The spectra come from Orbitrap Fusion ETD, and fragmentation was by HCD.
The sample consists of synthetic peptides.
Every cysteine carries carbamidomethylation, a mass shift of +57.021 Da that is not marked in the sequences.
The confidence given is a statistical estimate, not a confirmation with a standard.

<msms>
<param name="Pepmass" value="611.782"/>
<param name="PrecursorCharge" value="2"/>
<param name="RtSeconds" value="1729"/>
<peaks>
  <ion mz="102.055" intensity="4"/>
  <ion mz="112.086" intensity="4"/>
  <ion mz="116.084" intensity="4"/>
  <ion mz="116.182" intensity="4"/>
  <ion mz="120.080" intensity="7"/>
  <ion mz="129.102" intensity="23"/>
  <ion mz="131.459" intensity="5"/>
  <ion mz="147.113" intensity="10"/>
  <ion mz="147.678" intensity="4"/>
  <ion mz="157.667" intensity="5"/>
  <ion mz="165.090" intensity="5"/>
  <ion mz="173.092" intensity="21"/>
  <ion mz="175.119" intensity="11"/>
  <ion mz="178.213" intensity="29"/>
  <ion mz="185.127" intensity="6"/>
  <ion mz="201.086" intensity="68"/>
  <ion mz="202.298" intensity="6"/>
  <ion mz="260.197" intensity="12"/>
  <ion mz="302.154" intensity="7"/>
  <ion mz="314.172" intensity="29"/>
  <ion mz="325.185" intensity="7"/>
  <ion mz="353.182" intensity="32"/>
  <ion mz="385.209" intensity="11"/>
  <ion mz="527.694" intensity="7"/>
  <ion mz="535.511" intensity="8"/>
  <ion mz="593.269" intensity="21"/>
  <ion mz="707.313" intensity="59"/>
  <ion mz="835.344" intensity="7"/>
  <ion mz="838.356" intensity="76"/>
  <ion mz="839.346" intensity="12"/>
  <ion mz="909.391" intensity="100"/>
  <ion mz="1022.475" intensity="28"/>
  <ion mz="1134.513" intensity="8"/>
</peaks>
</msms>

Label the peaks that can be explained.
- y1 +R, 175.119
- y5, 593.269
- y6 +N, 707.313
- y7 +M, 838.356
- y8 +A, 909.391
- y9 +I, 1022.475
- b2 +AE, 201.086
- b3 +I, 314.172
- b4 +A, 385.209
- a2, 173.092
- internal IA, 185.127
- imm. E, 102.055
- imm. R-NH3, 112.086

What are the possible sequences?
AEIAMNMGETR
Match confidence: 0.99